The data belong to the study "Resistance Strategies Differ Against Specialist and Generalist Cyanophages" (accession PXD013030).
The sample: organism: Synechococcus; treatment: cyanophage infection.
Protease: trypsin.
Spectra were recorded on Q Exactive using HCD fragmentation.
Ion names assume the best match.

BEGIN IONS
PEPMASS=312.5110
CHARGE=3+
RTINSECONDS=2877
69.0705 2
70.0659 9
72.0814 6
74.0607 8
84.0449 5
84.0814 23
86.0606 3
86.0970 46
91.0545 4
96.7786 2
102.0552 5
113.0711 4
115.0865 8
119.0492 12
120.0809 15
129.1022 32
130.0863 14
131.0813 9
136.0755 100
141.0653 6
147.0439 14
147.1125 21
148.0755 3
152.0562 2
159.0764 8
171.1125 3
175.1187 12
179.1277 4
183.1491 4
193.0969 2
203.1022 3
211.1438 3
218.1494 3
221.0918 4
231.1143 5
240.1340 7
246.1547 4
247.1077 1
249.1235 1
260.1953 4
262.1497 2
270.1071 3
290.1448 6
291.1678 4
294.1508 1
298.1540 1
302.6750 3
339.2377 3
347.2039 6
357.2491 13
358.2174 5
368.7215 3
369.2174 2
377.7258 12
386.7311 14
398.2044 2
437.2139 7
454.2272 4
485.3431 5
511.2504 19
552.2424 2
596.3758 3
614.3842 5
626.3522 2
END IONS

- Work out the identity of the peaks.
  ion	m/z
Imm-P	70.07
y1²⁺	74.06
Imm-E-H2O	84.04
Imm-K-NH3	84.08
Imm-L/I	86.10
Imm-E	102.06
y1-H2O	129.10
y1-NH3	130.09
internal-GT-CO	131.08
Imm-Y	136.08
internal-GT-H2O	141.07
y1	147.11
internal-GT	159.08
y3²⁺	179.13
internal-PL-CO	183.15
a2	193.10
internal-PL	211.14
b2	221.09
y2	260.20
b5²⁺	290.14
y3-H2O	339.24
y3	357.25
y6²⁺	358.22
y7-H2O²⁺	377.73
y7²⁺	386.73
y4	485.34
y5-H2O	596.38
y5	614.38

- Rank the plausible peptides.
  YGTEKPLK 99%

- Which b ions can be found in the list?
  b2 and b5.

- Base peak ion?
  The m/z 136.0755 peak is Imm-Y, meaning the immonium ion of tyrosine.